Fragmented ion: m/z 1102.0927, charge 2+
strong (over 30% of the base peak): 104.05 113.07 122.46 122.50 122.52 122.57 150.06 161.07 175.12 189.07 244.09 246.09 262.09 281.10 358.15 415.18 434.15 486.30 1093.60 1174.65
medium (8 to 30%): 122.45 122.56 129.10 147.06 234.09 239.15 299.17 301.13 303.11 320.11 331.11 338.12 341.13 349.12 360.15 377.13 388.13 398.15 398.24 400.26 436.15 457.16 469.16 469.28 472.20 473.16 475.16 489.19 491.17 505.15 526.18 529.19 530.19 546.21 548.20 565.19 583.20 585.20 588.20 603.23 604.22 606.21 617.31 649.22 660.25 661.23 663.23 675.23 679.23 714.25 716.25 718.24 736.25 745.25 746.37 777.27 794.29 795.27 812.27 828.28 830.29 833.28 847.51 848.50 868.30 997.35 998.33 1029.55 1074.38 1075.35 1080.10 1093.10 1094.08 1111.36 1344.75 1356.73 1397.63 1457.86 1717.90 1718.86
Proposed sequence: VRTMEEIGLPTEYVVPLTR, good
PTMs: none | Error: -0.5 ppm | Bonds covered: 7 of 18 | Protein match: Twitching motility protein (Amuc_0165, B2ULW5) | Organism: Akkermansia muciniphila
Annotated peaks: 175.12 y1 | 486.30 y4 | 847.51 y7 | 1174.65 y10 | 1344.75 y12 | 1457.86 y13 | 617.31 b5 | 1029.55 b9 | 1717.90 b15 | 469.28 y4-NH3 | 239.15 b2-NH3 | 1093.10 p-H2O++ | 1093.60 p-NH3++ | 104.05 imm. M

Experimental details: Species sampled: Akkermansia muciniphila ATCC BAA-835. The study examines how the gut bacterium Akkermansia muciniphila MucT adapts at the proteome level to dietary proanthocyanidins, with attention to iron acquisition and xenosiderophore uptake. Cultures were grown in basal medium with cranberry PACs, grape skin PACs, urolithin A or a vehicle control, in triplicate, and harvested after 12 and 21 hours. Sample conditions: strain: MucT (ATCC BAA-835); material: cells; medium: basal medium; treatment: vehicle control; time: 21 h. Cleaved with trypsin. Mass spectrometer Orbitrap Exploris 480, fragmentation HCD.